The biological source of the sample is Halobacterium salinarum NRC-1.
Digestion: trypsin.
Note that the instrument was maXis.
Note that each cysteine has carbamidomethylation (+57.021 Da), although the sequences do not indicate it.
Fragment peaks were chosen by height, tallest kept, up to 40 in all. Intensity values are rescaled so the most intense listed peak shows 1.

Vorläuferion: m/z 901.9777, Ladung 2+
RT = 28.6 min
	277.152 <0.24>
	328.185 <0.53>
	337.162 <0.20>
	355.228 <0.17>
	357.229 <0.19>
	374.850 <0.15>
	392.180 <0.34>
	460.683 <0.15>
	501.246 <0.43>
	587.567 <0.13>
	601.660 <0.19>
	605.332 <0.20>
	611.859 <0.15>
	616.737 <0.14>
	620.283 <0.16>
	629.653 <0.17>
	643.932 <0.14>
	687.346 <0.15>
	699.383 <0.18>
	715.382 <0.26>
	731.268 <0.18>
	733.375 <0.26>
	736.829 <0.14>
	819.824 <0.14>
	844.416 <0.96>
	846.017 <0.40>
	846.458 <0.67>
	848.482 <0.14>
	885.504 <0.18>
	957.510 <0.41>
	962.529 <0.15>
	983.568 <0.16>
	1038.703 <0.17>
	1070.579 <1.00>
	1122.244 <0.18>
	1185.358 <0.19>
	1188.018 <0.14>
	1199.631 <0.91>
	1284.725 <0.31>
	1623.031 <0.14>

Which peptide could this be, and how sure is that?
{"IVDYLELLETLYYR": "high"}

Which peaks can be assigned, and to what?
277.152 -> internal YL | 328.185 -> b3+ | 392.180 -> internal DYL | 501.246 -> y3+ | 715.382 -> y5+ | 733.375 -> b6+ | 844.416 -> y6+ | 846.458 -> b7+ | 957.510 -> y7+ | 1070.579 -> y8+ | 1199.631 -> y9+ | 1284.725 -> b11-H2O+

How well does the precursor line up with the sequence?
m/z (calc) = 901.9824; error = -5.2 ppm.